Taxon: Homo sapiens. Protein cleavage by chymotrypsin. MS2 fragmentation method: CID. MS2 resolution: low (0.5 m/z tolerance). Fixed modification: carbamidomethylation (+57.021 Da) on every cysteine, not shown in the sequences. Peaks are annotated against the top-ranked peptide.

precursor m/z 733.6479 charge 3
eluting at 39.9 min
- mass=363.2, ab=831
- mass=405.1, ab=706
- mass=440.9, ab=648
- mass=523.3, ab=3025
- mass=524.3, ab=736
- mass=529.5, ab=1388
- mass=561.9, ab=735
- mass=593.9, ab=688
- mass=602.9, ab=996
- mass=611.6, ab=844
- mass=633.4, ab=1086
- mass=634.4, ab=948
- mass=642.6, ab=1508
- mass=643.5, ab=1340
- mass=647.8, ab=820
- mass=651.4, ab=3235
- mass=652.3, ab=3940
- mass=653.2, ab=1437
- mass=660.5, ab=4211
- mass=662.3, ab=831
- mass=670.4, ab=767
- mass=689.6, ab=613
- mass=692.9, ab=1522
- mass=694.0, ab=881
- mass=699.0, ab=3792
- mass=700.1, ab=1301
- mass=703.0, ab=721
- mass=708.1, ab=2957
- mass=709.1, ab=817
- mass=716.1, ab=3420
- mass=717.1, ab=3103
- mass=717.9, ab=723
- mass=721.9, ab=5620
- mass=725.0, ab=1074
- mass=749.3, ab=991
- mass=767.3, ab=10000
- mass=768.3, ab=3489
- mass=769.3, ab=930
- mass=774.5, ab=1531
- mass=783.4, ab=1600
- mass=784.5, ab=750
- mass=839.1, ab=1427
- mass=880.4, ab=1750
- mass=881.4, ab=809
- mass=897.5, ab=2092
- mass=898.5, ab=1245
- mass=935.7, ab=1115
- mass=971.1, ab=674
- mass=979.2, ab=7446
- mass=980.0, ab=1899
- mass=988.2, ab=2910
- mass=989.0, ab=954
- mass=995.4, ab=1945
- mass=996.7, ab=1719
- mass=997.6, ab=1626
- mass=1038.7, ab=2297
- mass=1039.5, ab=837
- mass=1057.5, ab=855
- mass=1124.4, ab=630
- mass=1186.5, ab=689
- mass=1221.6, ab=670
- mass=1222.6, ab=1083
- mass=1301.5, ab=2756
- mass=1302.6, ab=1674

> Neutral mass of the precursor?
Using (m/z − 1.00728) × 3, the mass is 2197.922 Da.

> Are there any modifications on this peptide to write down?
The answer is no.

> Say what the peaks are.
363.2 -> y3 +RTS; 523.3 -> y4 +C; 652.3 -> y5 +E; 767.3 -> y6 +D; 880.4 -> y7 +I; 440.9 -> y7 2+; 995.4 -> y8 +D; 1124.4 -> y9 +E; 642.6 -> y10 2+ +C; 935.7 -> y15 2+; 979.2 -> y16 2+ +S; 602.9 -> b10 2+; 660.5 -> b11 2+ +D; 774.5 -> b13 2+ +ID; 839.1 -> b14 2+ +E; 699.0 -> b17 3+ +CRT; 749.3 -> y6-H2O; 670.4 -> b6-H2O; 783.4 -> b7-H2O; 897.5 -> b8-H2O; 1057.5 -> b9-H2O; 529.5 -> b9-H2O 2+; 1186.5 -> b10-H2O; 593.9 -> b10-H2O 2+; 1301.5 -> b11-H2O; 651.4 -> b11-H2O 2+; 708.1 -> b12-H2O 2+; 988.2 -> b16-H2O 2+; 1038.7 -> b17-H2O 2+; 524.3 -> y4 13C; 653.2 -> y5 13C; 768.3 -> y6 13C; 881.4 -> y7 13C; 1302.6 -> b11-H2O 13C

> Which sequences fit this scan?
ELSSDRLNCEDIDECRTS [firm]